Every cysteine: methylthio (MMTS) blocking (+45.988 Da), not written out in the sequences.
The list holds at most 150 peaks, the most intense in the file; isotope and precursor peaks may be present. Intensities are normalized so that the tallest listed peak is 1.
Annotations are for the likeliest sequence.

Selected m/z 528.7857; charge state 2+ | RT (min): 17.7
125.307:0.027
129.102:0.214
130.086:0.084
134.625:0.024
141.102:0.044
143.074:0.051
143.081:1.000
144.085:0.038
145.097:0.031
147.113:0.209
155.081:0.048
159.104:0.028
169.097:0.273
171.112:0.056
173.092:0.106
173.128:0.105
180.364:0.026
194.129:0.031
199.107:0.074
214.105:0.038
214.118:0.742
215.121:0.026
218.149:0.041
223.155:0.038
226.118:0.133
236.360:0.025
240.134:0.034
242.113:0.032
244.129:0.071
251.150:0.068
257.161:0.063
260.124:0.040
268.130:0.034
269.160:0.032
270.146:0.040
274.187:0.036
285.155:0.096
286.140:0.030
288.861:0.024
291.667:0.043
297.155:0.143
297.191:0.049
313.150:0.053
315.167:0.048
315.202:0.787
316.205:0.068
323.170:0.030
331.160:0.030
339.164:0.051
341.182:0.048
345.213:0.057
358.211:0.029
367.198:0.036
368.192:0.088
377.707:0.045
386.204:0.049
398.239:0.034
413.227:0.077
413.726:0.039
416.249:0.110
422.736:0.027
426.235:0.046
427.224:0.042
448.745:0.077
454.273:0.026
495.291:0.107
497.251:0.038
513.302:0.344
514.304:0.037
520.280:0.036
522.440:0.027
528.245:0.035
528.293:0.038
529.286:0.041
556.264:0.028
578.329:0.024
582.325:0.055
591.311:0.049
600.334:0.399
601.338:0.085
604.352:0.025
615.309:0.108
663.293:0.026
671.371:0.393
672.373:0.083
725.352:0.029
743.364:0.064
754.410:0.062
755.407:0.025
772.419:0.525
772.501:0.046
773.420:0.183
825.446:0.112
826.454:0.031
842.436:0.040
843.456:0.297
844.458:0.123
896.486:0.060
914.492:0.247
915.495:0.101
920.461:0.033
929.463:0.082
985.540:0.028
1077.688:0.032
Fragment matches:
y1+	147.113
y2+	218.149
y3+	315.202
y4+	416.249
y5+	513.302
y6+	600.334
y7+	671.371
y8+	772.419
y9+	843.456
y10+	914.492
b2+	143.081
b3+	214.118
b4+	285.155
b5+	386.204
y1-H2O+	129.102
y1-NH3+	130.086
y3-H2O+	297.191
y4-H2O+	398.239
y5-H2O+	495.291
y6-H2O+	582.325
y6-H2O++	291.667
y8-H2O+	754.410
y8-H2O++	377.707
y9-H2O+	825.446
y9-H2O++	413.227
y10-H2O+	896.486
y10-H2O++	448.745
b5-H2O+	368.192
a4+	257.161
a5+	358.211
internal-PA-CO	141.102
internal-AT-CO	145.097
internal-AT-H2O	155.081
internal-PA	169.097
internal-PT-CO	171.112
internal-AT	173.092
internal-PT	199.107
internal-AAT-H2O	226.118
internal-TAS-H2O	242.113
internal-AAT	244.129
internal-TAS	260.124
internal-SPT-H2O	268.130
internal-TPA	270.146
internal-SPT	286.140
internal-AAAT	315.167
internal-ATAS	331.160
internal-PTPA	367.198
b2+ isotope	144.085
b3+ isotope	215.121
y3+ isotope	316.205
y9-H2O++ isotope	413.726
y5+ isotope	514.304
y6+ isotope	601.338
y7+ isotope	672.373
y8-H2O+ isotope	755.407
y8+ isotope	773.420
y9-H2O+ isotope	826.454
y9+ isotope	844.458
y10+ isotope	915.495
Ranking:
* AAAATASPTPAK [confident]
Mods: none
Formula: C45H77N13O16
Monoisotopic mass: 1055.5611 Da
Bonds covered: 10 of 11
Precursor neutral mass: 1055.557 Da
Order not fixed by the main ion series: none

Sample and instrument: Sample source (organism): Marchantia polymorpha. The digestion used trypsin. Instrument used: Orbitrap Exploris 480. Fragmentation used: HCD.